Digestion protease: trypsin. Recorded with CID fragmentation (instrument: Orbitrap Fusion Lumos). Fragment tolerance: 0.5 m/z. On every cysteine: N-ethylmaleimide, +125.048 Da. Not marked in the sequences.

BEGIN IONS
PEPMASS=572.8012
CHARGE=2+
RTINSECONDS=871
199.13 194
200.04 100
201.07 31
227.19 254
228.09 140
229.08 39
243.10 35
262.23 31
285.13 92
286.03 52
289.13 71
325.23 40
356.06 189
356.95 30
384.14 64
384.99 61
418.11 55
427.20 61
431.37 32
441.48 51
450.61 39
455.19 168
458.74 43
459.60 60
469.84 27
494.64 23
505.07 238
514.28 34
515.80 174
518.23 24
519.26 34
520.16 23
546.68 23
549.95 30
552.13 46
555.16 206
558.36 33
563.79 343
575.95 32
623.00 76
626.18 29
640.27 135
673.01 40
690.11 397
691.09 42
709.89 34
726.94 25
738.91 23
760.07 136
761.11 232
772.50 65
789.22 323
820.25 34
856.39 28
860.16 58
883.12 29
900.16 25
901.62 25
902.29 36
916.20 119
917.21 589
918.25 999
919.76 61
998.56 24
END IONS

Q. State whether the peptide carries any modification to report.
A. No modification to report.

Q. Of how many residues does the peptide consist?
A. Number of residues: 10.

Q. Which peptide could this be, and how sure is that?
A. IIEVNASENR (0.99)

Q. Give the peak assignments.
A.
y8+	918.25
y6+	690.11
prec-H2O++	563.79
y7+	789.22
b2+	227.19
y4+	505.07
a2+	199.13
b3+	356.06
b4+	455.19
b6+	640.27
a4+	427.20
y8++	459.60
y3+	418.11
b5-NH3+	552.13
y6+ M+1	691.09
b3+ M+1	356.95
b8+	856.39

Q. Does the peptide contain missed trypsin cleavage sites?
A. No missed cleavages.